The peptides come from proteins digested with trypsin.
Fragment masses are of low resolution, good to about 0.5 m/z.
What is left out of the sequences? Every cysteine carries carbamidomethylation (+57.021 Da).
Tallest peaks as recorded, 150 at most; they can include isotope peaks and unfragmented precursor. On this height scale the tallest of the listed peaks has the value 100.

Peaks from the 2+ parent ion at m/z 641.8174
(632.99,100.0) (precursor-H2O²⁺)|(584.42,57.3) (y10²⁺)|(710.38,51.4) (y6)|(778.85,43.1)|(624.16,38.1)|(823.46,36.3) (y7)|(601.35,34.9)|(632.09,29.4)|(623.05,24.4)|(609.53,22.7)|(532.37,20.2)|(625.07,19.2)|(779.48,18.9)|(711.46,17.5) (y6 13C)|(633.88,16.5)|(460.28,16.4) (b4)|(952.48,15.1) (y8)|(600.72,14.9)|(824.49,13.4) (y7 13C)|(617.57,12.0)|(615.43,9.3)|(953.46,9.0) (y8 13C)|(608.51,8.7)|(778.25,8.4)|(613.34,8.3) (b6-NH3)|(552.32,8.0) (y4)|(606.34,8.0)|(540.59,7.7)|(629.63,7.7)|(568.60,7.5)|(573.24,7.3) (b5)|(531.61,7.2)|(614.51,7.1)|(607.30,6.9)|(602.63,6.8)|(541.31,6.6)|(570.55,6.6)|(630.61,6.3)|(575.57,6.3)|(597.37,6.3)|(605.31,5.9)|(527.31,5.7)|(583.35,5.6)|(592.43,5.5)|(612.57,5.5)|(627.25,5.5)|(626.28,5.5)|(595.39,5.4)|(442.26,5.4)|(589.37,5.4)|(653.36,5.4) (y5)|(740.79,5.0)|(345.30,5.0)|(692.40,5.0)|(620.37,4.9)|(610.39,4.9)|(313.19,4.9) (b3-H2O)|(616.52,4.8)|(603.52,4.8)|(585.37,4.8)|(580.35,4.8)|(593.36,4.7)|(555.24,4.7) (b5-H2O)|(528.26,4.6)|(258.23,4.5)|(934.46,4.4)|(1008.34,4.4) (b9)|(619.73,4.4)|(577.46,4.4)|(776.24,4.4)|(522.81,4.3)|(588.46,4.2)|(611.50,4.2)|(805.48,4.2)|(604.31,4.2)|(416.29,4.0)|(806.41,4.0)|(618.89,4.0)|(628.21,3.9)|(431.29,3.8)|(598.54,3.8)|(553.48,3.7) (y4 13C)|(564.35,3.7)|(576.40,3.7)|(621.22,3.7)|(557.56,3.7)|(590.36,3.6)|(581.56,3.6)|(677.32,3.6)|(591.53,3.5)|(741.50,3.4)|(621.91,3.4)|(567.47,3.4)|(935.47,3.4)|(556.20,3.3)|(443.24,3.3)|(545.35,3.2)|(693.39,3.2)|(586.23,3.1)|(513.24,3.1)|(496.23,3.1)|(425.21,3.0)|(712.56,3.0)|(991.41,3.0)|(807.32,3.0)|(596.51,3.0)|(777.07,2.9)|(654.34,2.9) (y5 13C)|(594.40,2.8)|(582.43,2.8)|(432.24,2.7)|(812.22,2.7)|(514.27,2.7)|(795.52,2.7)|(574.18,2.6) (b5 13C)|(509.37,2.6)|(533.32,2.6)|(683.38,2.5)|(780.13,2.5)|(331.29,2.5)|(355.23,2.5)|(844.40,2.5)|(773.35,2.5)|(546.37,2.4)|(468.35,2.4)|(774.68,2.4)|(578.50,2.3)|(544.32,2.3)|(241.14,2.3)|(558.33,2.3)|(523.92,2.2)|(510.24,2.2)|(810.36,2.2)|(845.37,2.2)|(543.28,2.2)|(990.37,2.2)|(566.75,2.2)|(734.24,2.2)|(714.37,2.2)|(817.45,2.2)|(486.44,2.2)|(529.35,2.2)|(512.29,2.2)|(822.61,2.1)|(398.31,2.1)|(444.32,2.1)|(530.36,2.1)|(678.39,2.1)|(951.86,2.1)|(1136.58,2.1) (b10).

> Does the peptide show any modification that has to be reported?
No, none.

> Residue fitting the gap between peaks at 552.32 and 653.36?
A residue mass of 101.05, that of threonine (T), matches the observed gap of 101.04.

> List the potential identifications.
1. DSQELGTNYKK	99%

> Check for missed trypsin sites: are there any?
1 altogether: after K10.

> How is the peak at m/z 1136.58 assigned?
The signal at m/z 1136.58 corresponds to b10, namely the first 10 residues (DSQELGTNYK), charge 1+.

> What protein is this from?
ribose-5-phosphate isomerase (A0A8W8KSF1), residues 158 to 168; it is shared, with other genes numbering 2.

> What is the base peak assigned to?
Ion: precursor-H2O²⁺. m/z: 632.99. Corresponds to the whole peptide after loss of water.